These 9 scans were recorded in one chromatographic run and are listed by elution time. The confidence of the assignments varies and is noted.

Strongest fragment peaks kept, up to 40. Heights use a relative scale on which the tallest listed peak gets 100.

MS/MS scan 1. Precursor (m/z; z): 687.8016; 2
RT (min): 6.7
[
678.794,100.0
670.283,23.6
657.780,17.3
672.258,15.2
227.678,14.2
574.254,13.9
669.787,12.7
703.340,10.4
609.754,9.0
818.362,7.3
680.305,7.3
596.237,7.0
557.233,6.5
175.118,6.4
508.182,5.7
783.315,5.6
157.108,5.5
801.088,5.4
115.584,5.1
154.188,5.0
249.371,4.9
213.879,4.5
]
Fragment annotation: none made
Putative peptide: no peptide assigned

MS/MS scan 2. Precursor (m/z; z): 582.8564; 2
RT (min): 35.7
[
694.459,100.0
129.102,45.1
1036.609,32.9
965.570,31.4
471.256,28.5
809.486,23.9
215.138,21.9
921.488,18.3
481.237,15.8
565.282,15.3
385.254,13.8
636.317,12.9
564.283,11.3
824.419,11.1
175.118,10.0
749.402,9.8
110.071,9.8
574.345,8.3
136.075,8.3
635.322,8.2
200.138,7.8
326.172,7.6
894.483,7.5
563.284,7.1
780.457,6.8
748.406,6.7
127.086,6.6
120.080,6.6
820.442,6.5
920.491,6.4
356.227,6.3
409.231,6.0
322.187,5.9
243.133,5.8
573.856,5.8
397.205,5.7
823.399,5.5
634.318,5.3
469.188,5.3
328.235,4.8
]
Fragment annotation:
- y1 +R, 175.118
- y3 +PL, 385.254
- y6 +PLV, 694.459
- y7 +D, 809.486
- y9 +GV, 965.570
- y10 +A, 1036.609
- b2 +KA, 200.138
- b4 +GV, 356.227
- b5 +D, 471.256
- b8 +PLV, 780.457
- a4, 328.235
- precursor-NH3++, 574.345
- int. DPL, 326.172
Putative peptide: KAGVDPLVPLR
Assignment confidence: 99%
Modified residues: none
Elemental formula: C53H93N15O14
From protein: N-acetyl-D-glucosamine kinase (NAGK, Q9UJ70)
Residues: 59-69
Taxon: Homo sapiens
Residues the ladder does not order: G3-V4, P6-V8, P9-L10

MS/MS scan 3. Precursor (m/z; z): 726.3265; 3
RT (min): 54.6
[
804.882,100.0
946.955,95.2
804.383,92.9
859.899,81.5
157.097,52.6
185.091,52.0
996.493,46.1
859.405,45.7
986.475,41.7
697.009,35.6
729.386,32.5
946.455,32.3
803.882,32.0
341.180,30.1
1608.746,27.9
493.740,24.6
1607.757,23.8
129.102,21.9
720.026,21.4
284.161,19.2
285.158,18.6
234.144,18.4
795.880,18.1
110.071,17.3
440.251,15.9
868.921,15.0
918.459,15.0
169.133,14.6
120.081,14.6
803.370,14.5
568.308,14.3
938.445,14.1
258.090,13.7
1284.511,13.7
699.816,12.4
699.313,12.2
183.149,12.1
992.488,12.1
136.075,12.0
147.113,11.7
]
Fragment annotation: none made
Putative peptide: unidentified

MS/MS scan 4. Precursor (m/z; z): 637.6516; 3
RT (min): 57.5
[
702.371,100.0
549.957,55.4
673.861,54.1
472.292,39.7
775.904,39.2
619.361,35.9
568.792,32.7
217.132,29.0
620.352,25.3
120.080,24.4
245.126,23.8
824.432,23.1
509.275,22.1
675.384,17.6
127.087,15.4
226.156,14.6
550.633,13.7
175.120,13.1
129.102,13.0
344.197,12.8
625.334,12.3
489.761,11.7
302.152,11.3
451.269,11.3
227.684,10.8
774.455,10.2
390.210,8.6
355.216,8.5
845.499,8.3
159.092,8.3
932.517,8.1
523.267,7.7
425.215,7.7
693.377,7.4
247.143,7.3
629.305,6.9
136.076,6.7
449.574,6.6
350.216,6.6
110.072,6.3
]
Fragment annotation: none made
Putative peptide: no confident match

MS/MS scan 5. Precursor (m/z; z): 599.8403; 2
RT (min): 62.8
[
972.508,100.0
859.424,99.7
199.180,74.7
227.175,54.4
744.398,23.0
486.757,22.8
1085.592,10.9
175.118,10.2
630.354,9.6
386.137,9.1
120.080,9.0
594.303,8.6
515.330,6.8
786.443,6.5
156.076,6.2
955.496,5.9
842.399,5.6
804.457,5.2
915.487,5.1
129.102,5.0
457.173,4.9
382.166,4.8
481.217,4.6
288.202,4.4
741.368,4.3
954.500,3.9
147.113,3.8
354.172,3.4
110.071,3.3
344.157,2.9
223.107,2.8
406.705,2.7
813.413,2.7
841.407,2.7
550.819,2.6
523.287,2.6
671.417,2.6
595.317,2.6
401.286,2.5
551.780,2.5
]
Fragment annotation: none made
Putative peptide: none found

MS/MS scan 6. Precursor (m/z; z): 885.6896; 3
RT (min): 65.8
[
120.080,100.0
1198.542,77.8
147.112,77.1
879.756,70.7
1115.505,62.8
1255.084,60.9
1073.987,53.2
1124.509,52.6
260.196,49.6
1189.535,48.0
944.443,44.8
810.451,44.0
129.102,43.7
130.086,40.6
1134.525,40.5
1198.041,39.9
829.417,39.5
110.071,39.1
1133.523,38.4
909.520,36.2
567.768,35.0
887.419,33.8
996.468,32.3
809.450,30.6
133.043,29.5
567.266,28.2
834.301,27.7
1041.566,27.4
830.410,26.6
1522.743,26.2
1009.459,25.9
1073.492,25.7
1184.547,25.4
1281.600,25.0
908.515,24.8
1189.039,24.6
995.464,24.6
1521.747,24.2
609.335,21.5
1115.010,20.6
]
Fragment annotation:
- y5, 609.335
- y7 +GY, 829.417
- y8 +D, 944.443
- b7, 834.301
- a1, 133.043
- imm H, 110.071
- imm F, 120.080
Putative peptide: C(cam)HMGYQGPLC(cam)TDC(cam)MDGYFSSLR
Assignment confidence: 60%

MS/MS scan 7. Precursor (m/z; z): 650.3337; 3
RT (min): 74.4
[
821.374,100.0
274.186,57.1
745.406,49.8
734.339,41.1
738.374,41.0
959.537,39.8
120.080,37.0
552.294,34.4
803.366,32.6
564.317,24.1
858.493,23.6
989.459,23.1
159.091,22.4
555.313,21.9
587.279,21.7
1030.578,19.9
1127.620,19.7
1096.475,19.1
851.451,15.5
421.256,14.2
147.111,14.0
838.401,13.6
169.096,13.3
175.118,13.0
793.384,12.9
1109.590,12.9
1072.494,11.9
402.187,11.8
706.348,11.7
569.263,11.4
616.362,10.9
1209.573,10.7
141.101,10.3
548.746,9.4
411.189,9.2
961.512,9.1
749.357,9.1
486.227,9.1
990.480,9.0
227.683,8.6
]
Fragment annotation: none made
Putative peptide: unidentified

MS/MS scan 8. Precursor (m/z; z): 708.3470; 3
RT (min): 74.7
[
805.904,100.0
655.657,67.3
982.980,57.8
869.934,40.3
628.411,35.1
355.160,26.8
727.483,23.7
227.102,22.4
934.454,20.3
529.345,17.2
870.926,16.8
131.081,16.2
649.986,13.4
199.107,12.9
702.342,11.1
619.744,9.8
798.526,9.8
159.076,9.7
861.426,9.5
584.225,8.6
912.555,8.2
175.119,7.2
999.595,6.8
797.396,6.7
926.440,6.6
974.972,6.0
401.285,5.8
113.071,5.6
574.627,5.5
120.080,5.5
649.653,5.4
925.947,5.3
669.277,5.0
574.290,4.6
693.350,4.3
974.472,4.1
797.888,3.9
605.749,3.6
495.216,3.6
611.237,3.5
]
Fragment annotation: none made
Putative peptide: none found

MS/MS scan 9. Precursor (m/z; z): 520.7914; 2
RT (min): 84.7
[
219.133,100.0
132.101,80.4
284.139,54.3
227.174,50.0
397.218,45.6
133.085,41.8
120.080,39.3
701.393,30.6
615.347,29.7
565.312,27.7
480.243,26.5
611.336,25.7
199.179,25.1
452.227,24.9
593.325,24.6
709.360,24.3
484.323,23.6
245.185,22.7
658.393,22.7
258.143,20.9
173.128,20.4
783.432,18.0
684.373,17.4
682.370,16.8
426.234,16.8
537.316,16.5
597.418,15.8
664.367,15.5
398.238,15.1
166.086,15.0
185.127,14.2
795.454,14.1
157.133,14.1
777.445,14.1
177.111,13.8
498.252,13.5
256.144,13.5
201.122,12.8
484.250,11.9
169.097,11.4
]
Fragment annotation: none made
Putative peptide: no peptide assigned

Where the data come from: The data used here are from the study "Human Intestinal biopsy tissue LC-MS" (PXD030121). Species sampled: Homo sapiens. Biopsy ground in liquid nitrogen, TCA/acetone precipitation, urea solubilisation, reduction/alkylation, trypsin digestion; EASY-nLC 1200 nanoflow LC, Orbitrap Exploris 480, label-free. Experimental condition: material: colon biopsy tissue; clinical group: severe ulcerative colitis; treatment: none (no infliximab history). Protein cleavage by trypsin. Instrument and fragmentation method: Orbitrap Exploris 480, HCD.